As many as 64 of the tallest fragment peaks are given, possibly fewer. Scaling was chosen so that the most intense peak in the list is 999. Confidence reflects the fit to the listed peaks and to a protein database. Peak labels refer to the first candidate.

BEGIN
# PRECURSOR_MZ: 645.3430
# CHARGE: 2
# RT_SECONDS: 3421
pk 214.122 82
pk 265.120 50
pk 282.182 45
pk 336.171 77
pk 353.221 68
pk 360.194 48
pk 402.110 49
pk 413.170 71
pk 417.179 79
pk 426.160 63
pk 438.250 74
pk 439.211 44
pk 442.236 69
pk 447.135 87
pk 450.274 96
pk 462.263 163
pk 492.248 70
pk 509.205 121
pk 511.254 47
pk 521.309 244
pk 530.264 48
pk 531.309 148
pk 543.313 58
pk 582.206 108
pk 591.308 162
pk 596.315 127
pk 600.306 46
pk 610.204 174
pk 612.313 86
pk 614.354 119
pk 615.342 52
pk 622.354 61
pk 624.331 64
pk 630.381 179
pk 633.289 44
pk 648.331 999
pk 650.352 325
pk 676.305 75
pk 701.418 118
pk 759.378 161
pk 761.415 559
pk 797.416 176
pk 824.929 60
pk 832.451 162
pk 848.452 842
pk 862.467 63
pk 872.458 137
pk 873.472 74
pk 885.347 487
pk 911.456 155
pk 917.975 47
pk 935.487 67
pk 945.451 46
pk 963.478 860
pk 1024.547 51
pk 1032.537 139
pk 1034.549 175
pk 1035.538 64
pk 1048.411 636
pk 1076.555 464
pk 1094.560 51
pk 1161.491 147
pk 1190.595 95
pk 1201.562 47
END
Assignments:
462.26 y4
591.31 y5 +E
648.33 y6 +G
761.42 y7 +L
848.45 y8 +S
963.48 y9 +D
1076.56 y10 +L
1190.60 y11 +N
214.12 b2 +VN
442.24 b4 +LD
945.45 y9-H2O
530.26 y10-NH3(2+)
511.25 b5-H2O
624.33 b6-H2O
Likeliest peptide: VNLDSLGESISR, probability 0.99
Modifications: none; Calculated mass: 1288.6623 Da; Matched intensity: 43%; Bond coverage: 8 of 11; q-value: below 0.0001; Protein: Guanylate cyclase soluble subunit alpha-2 (GUCY1A2, P33402); Location: 85-96; Taxon: Homo sapiens; Observed mass: 1288.671 Da; Order not shown by the fragments: S9-R12

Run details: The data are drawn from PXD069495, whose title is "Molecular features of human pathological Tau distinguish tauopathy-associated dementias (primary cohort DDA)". Derived from Homo sapiens. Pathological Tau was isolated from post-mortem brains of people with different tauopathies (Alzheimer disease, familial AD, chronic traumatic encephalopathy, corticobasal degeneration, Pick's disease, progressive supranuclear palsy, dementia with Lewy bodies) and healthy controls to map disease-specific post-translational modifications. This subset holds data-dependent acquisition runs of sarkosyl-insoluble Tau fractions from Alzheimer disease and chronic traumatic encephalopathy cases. Sample details: material: cerebral cortex; clinical group: Alzheimer disease; extract: sarkosyl-insoluble fraction. The digesting enzyme was trypsin. The instrument used was timsTOF Pro.